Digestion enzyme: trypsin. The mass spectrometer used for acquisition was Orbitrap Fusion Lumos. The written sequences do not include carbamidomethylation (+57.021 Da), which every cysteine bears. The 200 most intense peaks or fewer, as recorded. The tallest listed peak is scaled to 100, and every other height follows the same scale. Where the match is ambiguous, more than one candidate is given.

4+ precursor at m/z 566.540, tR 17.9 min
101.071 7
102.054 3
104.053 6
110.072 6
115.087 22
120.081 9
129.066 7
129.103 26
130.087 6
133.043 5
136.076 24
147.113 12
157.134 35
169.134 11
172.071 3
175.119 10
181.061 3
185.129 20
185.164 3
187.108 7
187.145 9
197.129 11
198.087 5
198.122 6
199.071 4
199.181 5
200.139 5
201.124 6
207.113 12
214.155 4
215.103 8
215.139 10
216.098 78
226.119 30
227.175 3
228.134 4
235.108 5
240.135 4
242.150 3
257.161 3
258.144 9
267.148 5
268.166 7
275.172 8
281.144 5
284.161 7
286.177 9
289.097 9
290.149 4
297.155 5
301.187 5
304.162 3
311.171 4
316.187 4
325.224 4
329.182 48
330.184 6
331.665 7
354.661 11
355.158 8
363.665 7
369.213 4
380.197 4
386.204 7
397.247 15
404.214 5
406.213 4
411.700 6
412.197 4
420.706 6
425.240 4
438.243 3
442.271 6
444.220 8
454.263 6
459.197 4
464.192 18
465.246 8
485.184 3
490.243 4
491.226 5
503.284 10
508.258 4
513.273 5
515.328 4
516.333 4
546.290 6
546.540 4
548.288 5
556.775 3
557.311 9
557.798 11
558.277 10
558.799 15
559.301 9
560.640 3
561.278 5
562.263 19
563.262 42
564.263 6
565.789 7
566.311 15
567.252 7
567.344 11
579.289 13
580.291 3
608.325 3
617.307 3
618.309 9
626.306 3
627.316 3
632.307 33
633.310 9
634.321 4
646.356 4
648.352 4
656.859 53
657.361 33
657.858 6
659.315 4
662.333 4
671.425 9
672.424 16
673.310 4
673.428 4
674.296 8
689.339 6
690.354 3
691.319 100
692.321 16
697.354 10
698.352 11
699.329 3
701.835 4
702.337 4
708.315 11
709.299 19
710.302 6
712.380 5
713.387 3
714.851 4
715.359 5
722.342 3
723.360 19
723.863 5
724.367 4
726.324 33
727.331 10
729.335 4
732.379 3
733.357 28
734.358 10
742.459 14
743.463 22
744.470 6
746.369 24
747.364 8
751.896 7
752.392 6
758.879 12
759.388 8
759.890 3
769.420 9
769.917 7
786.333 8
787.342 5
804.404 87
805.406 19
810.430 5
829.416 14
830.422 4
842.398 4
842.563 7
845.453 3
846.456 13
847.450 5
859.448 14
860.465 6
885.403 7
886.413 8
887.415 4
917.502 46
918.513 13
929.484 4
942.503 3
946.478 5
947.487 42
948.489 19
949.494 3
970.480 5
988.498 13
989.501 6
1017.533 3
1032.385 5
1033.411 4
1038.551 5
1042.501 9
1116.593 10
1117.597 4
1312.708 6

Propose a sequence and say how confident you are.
{"QIHEAM[Oxidation]PQPVKELGADVEQK": "firm"}

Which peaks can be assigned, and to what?
a_1 (101.071), imm(E) (102.054), imm(M) (104.053), imm(H) (110.072), y_1-H2O (129.103), y_1-NH3 (130.087), y_1 (147.113), a_2 (214.155), b_2 (242.150), y_2-H2O (257.161), y_2-NH3 (258.144), y_2 (275.172), b_5-H2O++ (281.144), b_5++ (290.149), internal PVK (325.224), b_6-H2O++ (354.661), b_6++ (363.665), y_3-H2O (386.204), y_3 (404.214), b_7++ (412.197), y_12+++ (438.243), internal PVKE (454.263), internal HEAM[Oxidation] (485.184), b_4-H2O (490.243), b_4-NH3 (491.226), y_4 (503.284), y_10++ (558.799), y_10++ iso1 (559.301), b_5-H2O (561.278), b_5-NH3 (562.263), b_5 (579.289), b_5 iso1 (580.291), y_5 (618.309), y_12-NH3++ (648.352), y_12++ (656.859), y_12++ iso1 (657.361), y_12++ iso2 (657.858), b_6-H2O (708.315), b_6-NH3 (709.299), b_6-NH3 iso1 (710.302), y_13-NH3++ (712.380), b_6 (726.324), b_6 iso1 (727.331), y_7-NH3 (729.335), y_7 (746.369), y_14++ (769.420), y_14++ iso1 (769.917), y_8 (859.448), y_9-H2O (970.480), y_9 (988.498), y_9 iso1 (989.501), y_10 (1116.593), y_10 iso1 (1117.597), y_12 (1312.708)
Likely interfering peptide: AITLTPEMQK (2+), giving b_2 (185.129), b_3 (286.177), y_3 (406.213), y_5 (632.307), y_6 (733.357), y_8 (947.487)